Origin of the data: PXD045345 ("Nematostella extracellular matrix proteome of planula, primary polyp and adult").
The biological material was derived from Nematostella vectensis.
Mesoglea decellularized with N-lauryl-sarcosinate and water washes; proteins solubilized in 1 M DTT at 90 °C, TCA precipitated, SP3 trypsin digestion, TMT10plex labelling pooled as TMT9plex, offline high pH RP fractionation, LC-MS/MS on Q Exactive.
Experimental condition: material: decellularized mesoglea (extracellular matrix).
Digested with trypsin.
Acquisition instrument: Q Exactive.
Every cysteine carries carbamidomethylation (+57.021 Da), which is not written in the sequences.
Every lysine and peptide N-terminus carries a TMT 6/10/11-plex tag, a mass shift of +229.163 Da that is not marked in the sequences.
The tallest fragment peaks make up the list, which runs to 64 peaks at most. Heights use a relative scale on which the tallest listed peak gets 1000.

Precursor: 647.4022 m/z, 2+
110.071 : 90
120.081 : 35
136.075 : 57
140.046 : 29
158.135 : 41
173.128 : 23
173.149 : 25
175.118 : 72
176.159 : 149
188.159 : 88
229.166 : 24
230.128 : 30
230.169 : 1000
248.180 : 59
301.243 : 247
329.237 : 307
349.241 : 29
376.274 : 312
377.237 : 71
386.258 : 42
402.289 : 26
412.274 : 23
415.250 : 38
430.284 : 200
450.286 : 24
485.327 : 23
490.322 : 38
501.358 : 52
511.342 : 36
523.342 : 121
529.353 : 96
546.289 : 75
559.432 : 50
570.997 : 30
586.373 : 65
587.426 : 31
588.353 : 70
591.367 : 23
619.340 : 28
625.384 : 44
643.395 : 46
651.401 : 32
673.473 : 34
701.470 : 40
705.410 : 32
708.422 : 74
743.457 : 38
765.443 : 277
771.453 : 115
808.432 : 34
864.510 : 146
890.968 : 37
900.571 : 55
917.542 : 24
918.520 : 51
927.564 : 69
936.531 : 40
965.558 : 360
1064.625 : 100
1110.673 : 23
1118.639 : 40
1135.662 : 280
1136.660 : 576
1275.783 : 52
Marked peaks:
  376.274 y1
  523.342 y2
  651.401 y3
  708.422 y4
  765.443 y5
  864.510 y6
  965.558 y7
  329.237 b1
  430.284 b2
  529.353 b3
  586.373 b4
  643.395 b5
  771.453 b6
  918.520 b7
  412.274 b2-H2O
  511.342 b3-H2O
  625.384 b5-H2O
  301.243 a1
  402.289 a2
  501.358 a3
  743.457 a6
  120.081 Imm-F
  230.169 whole tag
Top candidate: VTVGGQFK (near certain, 99%)
Modifications: only the fixed ones | Molecular formula: C54[13C]8H102N12[15N]2O15 | Precursor mass error: +3.1 ppm | Explained intensity: 58% | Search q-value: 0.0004 | Species: Nematostella vectensis | Order not fixed by the main ion series: none